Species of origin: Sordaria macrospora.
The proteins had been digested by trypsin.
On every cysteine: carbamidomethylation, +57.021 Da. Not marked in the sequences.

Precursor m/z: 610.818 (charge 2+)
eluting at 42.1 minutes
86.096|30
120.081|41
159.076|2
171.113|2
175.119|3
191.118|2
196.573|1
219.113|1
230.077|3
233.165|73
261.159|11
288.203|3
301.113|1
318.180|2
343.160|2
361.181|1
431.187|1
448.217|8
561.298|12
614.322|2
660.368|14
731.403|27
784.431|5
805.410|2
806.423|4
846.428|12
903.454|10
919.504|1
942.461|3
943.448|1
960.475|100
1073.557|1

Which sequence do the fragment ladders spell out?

The precursor m/z of 610.818 at charge 2+ translates to a neutral mass of 1219.621 Da.

Beginning at water plus a proton (19.018), read the y ions from the C-terminus:
y1 175.119: +156.101 = R
y ion 361.181: +186.062 = possibly W, or A + D, or E + G (order not shown)
y ion 448.217: +87.036 = S
y ion 561.298: +113.081 = L/I
y ion 660.368: +99.070 = V
y ion 731.403: +71.035 = A
y ion 846.428: +115.025 = a mass that would fit D
y ion 903.454: +57.026 = G
y ion 960.475: +57.021 = G
y ion 1073.557: +113.082 = L/I
Gap between the last y ion and the whole peptide (MH+): 147.07 = F

b series, read from the N-terminus, starting from a proton (1.007):
b2 261.159: +260.152 = possibly F + L/I (order not shown)
b3 318.180: +57.021 = G

Result: FLGG[115.025 Da]AVLS[186.062 Da]R, incomplete where a mass is shown. L is written for L/I.

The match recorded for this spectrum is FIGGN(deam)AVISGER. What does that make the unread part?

115.025 = N(deam) (calculated 115.027)
186.062 = GE (calculated 186.064)
The peptide's calculated mass is 1219.620 Da.

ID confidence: confident
Ions assigned:
immonium L/I	86.096
immonium F	120.081
internal-IG	171.113
y1	175.119
internal-GGN(deam)	230.077
a2	233.165
b2	261.159
internal-GGN(deam)A	301.113
b3	318.180
internal-IGGN(deam)	343.160
y3	361.181
y4-NH3	431.187
y4	448.217
y5	561.298
y6	660.368
y7	731.403
y8	846.428
y9	903.454
y10-H2O	942.461
y10-NH3	943.448
y10	960.475
y11	1073.557